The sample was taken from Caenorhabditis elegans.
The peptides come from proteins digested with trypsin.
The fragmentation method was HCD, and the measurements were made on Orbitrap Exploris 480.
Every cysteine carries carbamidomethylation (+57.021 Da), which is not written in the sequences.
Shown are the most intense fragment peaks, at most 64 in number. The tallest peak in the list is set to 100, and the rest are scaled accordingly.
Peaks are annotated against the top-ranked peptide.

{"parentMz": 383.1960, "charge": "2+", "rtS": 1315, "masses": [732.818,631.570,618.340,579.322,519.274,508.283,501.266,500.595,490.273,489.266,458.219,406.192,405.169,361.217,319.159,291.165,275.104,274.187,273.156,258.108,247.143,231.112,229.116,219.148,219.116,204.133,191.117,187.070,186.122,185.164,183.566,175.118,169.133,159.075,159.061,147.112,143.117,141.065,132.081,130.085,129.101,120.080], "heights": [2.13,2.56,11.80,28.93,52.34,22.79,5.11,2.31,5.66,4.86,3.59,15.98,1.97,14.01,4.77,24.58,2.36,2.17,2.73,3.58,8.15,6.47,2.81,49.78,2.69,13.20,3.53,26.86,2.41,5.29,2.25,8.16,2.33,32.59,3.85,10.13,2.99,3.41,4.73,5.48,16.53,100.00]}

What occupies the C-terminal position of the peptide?
That is arginine (R).

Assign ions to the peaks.
y1 = 175.118, y2 = 274.187, y3 = 361.217, y4 = 508.283, y5 = 579.322, b2 = 187.070, b3 = 258.108, b4 = 405.169, y4-18 = 490.273, a2 = 159.075, immonium F = 120.080

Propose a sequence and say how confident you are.
1. DAAFSVR [fairly high]

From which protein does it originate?
SAM50-like protein gop-3 (gop-3, P46576), residues 218 to 224.

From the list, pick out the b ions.
b2, b3 and b4.